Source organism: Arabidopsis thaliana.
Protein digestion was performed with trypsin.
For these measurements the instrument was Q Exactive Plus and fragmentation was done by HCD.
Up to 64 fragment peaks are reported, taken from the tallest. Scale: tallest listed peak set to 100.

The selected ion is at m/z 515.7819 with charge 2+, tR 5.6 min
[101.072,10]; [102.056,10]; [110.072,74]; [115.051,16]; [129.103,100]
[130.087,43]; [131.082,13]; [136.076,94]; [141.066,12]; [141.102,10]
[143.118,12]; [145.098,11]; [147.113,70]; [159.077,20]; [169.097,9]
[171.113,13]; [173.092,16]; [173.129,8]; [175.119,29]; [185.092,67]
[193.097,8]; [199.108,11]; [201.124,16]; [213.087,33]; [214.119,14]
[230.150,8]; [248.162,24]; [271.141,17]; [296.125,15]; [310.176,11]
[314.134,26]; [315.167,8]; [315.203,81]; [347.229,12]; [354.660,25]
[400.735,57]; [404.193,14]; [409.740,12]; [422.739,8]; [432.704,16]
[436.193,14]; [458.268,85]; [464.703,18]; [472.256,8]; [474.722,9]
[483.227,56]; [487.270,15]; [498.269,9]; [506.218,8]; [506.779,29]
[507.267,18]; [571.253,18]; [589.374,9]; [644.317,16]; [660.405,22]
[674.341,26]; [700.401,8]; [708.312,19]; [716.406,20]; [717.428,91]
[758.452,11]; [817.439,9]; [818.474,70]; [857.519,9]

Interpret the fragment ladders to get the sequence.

Given a precursor m/z of 515.7819 and a charge of 2+, the neutral mass equals 1029.549 Da.

y ions, from the C-terminus, starting at water plus a proton (19.018):
y1 147.113: +128.095 = K
y2 248.162: +101.049 = T
y3 347.229: +99.067 = V
y 589.374: +242.145 = a mass that would fit E + L/I, or K + N
y 660.405: +71.031 = A
y 717.428: +57.023 = G
y 818.474: +101.046 = T
Beyond the last y ion, up to the whole peptide (MH+): 212.08 = a mass that would fit D + P

Start at 1.007 (a proton) and follow the b series from the N-terminus:
b2 213.087: +212.080 = a mass that would fit D + P
b3 314.134: +101.047 = T

That gives <212.080>TGA<242.145>VTK; these steps do not settle the rest.

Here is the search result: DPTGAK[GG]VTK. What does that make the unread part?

DP weighs 212.080, for the gap of 212.080.
K[GG] weighs 242.138, for the gap of 242.145.
Calculated mass 1029.545 Da; observed 1029.549 Da.

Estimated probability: 99%
Fragment matches: {"y1-H2O": 129.103, "y1-NH3": 130.087, "internal TG-CO": 131.082, "internal TG-H2O": 141.066, "y1": 147.113, "internal TG": 159.077, "internal PT-CO": 171.113, "internal VT-CO": 173.129, "a2": 185.092, "internal PT": 199.108, "internal VT": 201.124, "b2": 213.087, "y2-H2O": 230.150, "y2": 248.162, "b3-H2O": 296.125, "b3": 314.134, "y3": 347.229, "y7-H2O²⁺": 400.735, "y7²⁺": 409.740, "y8²⁺": 458.268, "internal TGAK[GG]": 472.256, "precursor-H2O²⁺": 506.779, "precursor-NH3²⁺": 507.267, "y4": 589.374, "y5": 660.405, "y6-NH3": 700.401, "y6": 717.428, "y7": 818.474}